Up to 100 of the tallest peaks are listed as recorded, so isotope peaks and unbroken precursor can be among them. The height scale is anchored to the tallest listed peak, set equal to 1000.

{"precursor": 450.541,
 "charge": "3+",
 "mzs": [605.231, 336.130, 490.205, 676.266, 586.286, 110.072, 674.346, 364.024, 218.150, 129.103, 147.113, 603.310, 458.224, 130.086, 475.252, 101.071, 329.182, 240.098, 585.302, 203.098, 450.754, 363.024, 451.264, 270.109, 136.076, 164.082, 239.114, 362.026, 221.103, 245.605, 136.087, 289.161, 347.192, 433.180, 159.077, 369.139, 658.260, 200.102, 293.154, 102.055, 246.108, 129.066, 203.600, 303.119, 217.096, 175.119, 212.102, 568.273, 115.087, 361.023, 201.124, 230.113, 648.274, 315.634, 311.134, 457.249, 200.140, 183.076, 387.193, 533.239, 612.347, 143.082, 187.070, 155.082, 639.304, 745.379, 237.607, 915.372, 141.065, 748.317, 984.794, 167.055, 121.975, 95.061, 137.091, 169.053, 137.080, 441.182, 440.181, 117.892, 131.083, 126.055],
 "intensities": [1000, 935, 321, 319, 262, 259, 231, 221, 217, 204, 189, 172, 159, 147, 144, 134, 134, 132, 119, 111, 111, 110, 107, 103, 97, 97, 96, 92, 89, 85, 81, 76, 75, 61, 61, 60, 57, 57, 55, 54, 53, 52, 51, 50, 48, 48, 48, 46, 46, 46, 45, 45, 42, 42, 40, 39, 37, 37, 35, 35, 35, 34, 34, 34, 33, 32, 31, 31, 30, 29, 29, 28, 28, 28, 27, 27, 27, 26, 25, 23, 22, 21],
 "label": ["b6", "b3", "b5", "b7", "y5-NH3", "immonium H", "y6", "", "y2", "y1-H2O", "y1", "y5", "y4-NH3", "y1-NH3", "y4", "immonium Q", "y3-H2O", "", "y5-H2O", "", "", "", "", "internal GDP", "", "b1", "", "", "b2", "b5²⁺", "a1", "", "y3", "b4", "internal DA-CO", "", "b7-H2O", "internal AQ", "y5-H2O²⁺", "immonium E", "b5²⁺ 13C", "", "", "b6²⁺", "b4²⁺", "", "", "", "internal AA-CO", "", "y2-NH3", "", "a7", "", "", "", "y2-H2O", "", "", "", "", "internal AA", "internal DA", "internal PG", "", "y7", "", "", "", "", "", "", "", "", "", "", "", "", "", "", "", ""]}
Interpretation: (+26)-HGDPGDAAQQEAK
Estimated confidence: 0.90
Runners-up: none close
Calculated mass: 1348.6008 Da
Bonds covered: 12 of 12
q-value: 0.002
From protein: Programmed cell death protein 5 (Pdcd5, P56812)
Organism: Mus musculus
Neutral mass: 1348.601 Da

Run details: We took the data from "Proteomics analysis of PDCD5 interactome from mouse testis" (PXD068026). The sample was taken from Mus musculus. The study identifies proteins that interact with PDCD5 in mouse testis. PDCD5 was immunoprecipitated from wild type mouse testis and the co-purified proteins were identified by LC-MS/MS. Sample conditions: material: testis; genotype: wild type; extract: PDCD5 immunoprecipitate. Proteolysis was carried out with trypsin. The measurements were made on Q Exactive Plus. Processing: isotope clusters collapsed and converted to charge 1; other peaks left as measured.